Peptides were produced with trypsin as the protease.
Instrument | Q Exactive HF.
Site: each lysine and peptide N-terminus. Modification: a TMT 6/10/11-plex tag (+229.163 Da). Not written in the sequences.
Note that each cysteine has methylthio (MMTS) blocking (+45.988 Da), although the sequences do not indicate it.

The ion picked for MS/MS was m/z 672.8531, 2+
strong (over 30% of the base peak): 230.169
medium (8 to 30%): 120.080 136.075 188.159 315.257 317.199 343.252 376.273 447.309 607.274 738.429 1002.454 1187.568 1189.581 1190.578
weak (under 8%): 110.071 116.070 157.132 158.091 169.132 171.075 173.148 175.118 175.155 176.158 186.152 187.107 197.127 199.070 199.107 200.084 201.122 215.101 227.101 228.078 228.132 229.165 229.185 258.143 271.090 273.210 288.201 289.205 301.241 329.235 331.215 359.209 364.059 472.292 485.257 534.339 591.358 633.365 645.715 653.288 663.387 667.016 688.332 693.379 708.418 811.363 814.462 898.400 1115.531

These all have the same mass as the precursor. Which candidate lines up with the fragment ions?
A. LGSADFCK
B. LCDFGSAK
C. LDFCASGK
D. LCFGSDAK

(B)
Matched b and y ion counts: 3 for A, 10 for B, 4 for C and 5 for D.

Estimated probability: 99%
Annotated peaks:
| m/z | ion |
|---|---|
| 120.080 | immonium F |
| 230.169 | whole tag |
| 315.257 | a1 |
| 343.252 | b1 |
| 376.273 | y1 |
| 447.309 | y2 |
| 534.339 | y3 |
| 591.358 | y4 |
| 607.274 | b3 |
| 738.429 | y5 |
| 811.363 | b5 |
| 898.400 | b6 |
| 1002.454 | y7 |